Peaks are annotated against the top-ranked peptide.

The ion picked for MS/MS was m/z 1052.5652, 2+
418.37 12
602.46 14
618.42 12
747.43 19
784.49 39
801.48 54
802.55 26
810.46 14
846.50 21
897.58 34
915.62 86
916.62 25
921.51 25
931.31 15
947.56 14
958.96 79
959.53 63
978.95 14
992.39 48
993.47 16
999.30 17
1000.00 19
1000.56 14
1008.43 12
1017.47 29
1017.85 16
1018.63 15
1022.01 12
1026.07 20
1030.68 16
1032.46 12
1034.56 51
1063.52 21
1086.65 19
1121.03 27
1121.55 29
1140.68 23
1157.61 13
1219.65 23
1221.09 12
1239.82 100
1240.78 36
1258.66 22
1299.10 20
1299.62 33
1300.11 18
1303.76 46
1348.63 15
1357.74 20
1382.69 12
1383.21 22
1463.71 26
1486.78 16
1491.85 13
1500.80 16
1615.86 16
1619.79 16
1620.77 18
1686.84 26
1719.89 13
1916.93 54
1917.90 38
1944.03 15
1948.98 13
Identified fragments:
b1: 418.37
b3: 618.42
b4: 747.43
y7-NH3: 784.49
y7: 801.48
y7 isotope: 802.55
b5: 846.50
b6: 947.56
b7-H2O: 1000.56
y10: 1086.65
y11-NH3: 1140.68
y11: 1157.61
y12: 1258.66
b10: 1303.76
y13: 1357.74
y14: 1486.78
b12: 1491.85
y15: 1615.86
b13: 1620.77
y16: 1686.84
b14: 1719.89
Possible sequences:
- (tmtpro)-LAEEVTAGLDGMEVPLR	0.99
Mods: a TMTpro tag on the N-terminus; Chemical formula: C85[13C]7H155N21[15N]2O30S; Theoretical neutral mass: 2103.1206 Da; Error: -2.3 ppm; Matched intensity: 28%; Backbone bonds with an ion: 11 of 16; Source protein: 4-hydroxy-3-methylbut-2-en-1-yl diphosphate synthase (flavodoxin) (ispG, A0A291QKR2); Measured neutral mass: 2103.116 Da; Order not shown by the fragments: G8-D10, G11-M12, P15-R17

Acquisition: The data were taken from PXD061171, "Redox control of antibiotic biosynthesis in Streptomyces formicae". The specimen is from Streptomyces formicae. Experimental condition: material: whole-cell biomass; medium: SFM agar; time: 5 days growth. Enzyme used for proteolysis: trypsin. Spectra were acquired by CID fragmentation; the instrument was Orbitrap Eclipse. Expect fragment mass errors of up to 0.5 m/z.